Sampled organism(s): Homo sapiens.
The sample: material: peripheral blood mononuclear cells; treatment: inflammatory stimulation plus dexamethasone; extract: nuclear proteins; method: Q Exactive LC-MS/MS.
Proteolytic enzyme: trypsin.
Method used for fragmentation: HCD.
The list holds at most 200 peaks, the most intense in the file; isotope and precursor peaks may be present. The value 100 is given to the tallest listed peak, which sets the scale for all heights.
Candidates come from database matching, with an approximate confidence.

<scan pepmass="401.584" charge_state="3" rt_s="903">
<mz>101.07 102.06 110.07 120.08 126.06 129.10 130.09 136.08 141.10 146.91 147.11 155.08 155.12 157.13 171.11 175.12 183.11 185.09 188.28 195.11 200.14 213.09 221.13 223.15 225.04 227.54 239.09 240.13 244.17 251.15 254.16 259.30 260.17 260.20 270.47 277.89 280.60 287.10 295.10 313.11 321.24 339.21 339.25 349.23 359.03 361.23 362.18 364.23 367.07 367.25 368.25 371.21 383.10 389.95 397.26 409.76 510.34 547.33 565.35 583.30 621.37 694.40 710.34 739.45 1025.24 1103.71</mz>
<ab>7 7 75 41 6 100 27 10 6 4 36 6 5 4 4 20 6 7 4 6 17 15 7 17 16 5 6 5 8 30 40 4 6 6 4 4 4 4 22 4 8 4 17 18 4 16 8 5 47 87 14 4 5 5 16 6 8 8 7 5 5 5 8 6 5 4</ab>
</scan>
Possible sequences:
#1 RPLPTQIHIK	0.99
Modified residues: none | Share of listed intensity explained: 61% | Bond coverage: 8 of 9 | Observed mass: 1201.730 Da
Ions assigned: Imm-Q at 101.07 | Imm-H at 110.07 | y1-H2O at 129.10 | y1-NH3 at 130.09 | y1 at 147.11 | b3-H2O²⁺ at 175.12 | IH-CO internal at 223.15 | IH internal at 251.15 | b2 at 254.16 | y2 at 260.20 | a3 at 339.25 | b3-H2O at 349.23 | y6-H2O²⁺ at 361.23 | b3 at 367.25 | b3 13C at 368.25 | y3 at 397.26 | y7-H2O²⁺ at 409.76 | y4 at 510.34 | b5-H2O at 547.33 | b5 at 565.35 | y5-NH3 at 621.37 | y6 at 739.45